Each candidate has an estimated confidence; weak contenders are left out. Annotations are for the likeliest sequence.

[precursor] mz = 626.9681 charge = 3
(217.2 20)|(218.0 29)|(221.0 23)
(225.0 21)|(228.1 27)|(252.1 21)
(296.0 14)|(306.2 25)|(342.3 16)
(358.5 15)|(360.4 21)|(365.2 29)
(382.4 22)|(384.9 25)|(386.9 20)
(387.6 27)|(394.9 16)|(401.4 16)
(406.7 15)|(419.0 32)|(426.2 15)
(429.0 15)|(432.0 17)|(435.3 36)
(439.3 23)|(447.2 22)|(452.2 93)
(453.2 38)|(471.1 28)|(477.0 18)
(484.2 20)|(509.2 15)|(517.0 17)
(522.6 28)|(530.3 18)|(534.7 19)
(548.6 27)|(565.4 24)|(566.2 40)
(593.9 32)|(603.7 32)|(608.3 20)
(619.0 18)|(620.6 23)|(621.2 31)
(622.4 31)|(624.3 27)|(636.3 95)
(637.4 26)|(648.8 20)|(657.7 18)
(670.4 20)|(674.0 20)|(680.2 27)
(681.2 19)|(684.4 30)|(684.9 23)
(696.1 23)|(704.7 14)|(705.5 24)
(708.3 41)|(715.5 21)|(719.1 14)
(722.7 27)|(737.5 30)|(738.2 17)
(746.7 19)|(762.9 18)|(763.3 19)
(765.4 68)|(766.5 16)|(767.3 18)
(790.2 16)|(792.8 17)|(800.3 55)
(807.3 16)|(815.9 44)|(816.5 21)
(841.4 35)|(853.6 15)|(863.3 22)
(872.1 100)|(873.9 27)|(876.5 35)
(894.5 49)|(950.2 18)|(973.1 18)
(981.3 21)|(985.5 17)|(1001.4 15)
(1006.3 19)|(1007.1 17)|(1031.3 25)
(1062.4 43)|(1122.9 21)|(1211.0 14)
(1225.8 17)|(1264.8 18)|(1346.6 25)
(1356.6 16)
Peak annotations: 218.0 is y2 | 365.2 is y3 | 452.2 is y4 | 565.4 is y5 | 636.3 is y6 | 765.4 is y7 | 894.5 is y8 | 1346.6 is y12 | 674.0 is y12^2 | 815.9 is y15^2 | 306.2 is b3 | 419.0 is b4 | 670.4 is b6 | 985.5 is b9 | 622.4 is b11^2 | 657.7 is b12^2 | 221.0 is a2 | 621.2 is prec-18^3 | 453.2 is y4 isotope | 637.4 is y6 isotope | 766.5 is y7 isotope
Candidates, best first:
#1 M[Oxidation]TGINHSDLEEALSFAK (confidence 0.99)
Modified residues: oxidation on M1 | Precursor mass error: -0.2 ppm | Matched intensity: 29% | Backbone bonds with an ion: 12 of 16 | Neutral mass: 1877.882 Da

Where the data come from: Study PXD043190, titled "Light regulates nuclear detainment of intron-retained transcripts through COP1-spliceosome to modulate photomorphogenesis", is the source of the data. The sample derives from Arabidopsis thaliana. The protease here was trypsin. MS/MS on Orbitrap Fusion, fragmentation by HCD. Fragment masses are of low resolution, good to about 0.5 m/z.